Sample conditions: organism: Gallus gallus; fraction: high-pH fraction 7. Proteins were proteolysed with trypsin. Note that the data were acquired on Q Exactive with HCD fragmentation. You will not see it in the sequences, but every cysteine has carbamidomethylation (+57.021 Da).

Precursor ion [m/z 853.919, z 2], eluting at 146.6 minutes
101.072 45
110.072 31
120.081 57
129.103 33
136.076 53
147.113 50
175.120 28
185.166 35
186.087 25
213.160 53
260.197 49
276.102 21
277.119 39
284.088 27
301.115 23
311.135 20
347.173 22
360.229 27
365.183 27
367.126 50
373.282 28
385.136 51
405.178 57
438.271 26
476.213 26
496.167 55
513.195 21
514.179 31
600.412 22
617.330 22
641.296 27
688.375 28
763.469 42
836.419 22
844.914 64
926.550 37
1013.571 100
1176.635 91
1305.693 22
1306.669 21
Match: QGDTEYSYYNLILK
Match probability: 0.99
Modifications: none
Chemical formula: C78H115N17O26
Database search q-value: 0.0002
Precursor neutral mass: 1705.823 Da
Order not shown by the fragments: Q1-G2, N10-L11
Annotation: 1013.571 is y8 | 1176.635 is y9 | 844.914 is p-18^2+ | 136.076 is immonium Y | 385.136 is b4-17 | 147.113 is y1 | 260.197 is y2 | 101.072 is a1 | 763.469 is y6 | 926.550 is y7 | 129.103 is y1-18 | 514.179 is b5-17 | 373.282 is y3 | 284.088 is b3-17 | 186.087 is b2 | 301.115 is b3 | 600.412 is y5 | 1305.693 is y10 | 513.195 is b5-18